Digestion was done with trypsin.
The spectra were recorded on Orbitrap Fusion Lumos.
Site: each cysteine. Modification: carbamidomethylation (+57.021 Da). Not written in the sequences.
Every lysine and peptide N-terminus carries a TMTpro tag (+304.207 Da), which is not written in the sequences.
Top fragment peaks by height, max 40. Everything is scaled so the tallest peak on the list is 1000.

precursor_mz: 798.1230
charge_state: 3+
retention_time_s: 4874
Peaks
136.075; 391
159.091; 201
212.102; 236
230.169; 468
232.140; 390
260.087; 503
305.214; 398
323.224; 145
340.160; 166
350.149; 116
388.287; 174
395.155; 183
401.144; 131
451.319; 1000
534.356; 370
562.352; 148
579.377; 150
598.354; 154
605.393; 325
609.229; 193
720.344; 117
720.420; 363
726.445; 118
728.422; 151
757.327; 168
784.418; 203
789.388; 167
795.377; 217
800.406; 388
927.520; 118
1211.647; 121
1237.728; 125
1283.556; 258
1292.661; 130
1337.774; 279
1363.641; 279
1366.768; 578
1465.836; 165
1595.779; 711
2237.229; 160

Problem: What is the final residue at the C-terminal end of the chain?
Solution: The residue is lysine (K).

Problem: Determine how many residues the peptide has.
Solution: Length: 12 residues.

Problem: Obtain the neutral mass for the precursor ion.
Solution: In daltons, 2391.347, from (m/z − 1.00728) × 3.

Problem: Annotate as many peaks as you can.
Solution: 451.319 -> y1 +K | 579.377 -> y2 +Q | 726.445 -> y3 +F | 927.520 -> y5 +SN | 1237.728 -> b5 | 1366.768 -> b6 +E | 1465.836 -> b7 +V | 562.352 -> y2-NH3 | 305.214 -> whole tag

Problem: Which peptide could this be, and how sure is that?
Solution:
#1 KELEEEVSNFQK, secure

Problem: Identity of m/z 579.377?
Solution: m/z 579.377 = y2; the last 2 residues (QK), charge 1+.

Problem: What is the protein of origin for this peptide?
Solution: Septin-11 (Septin11, Q8C1B7), residues 386 to 397.

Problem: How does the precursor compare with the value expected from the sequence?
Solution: With a calculated m/z of 798.1229, the error comes to +0.2 ppm.

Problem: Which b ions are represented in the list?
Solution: b5, b6 and b7.